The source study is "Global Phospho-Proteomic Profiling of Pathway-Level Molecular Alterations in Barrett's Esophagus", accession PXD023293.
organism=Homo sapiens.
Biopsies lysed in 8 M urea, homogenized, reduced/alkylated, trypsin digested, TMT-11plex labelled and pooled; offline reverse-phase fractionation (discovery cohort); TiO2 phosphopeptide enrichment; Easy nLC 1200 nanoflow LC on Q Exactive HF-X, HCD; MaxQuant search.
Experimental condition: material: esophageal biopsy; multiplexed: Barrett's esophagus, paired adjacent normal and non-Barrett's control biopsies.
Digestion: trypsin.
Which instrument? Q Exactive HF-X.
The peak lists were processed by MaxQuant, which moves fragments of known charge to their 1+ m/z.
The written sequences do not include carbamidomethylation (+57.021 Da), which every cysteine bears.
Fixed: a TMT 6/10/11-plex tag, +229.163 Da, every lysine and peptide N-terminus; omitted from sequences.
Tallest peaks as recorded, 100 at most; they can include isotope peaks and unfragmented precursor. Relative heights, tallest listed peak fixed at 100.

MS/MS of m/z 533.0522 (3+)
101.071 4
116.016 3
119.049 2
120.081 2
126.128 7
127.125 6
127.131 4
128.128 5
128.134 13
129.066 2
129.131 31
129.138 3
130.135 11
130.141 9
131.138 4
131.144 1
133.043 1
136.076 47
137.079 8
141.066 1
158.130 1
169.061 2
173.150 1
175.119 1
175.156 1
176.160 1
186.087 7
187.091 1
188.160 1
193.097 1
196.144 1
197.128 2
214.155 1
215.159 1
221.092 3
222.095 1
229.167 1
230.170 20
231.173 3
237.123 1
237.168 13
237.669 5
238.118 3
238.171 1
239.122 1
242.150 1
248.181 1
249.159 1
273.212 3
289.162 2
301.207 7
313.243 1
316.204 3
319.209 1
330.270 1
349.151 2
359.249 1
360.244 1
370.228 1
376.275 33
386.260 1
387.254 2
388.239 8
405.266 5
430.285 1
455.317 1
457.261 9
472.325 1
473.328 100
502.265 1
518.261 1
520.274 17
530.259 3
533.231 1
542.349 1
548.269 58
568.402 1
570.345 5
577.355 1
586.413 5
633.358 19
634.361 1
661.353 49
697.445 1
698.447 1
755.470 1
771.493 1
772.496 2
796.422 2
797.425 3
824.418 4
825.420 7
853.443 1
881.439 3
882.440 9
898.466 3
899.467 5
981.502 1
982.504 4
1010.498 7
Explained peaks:
m/z 126.128: tag reporter
m/z 127.125: tag reporter
m/z 127.131: tag reporter
m/z 128.128: tag reporter
m/z 128.134: tag reporter
m/z 129.131: tag reporter
m/z 129.138: tag reporter
m/z 130.135: tag reporter
m/z 130.141: tag reporter
m/z 131.138: tag reporter
m/z 131.144: tag reporter
m/z 230.170: whole tag
m/z 231.173: whole tag 13C
m/z 237.168: y2^2
m/z 237.669: y2^2 13C
m/z 238.171: y2^2 13C2
m/z 359.249: y1-17
m/z 376.275: y1
m/z 455.317: y2-18
m/z 473.328: y2
m/z 568.402: y3-18
m/z 586.413: y3
Rank 1: KVLLVLPK
Match probability: 0.80
Lower-ranked matches: other (confidence 0.20)
Neutral mass: 1596.135 Da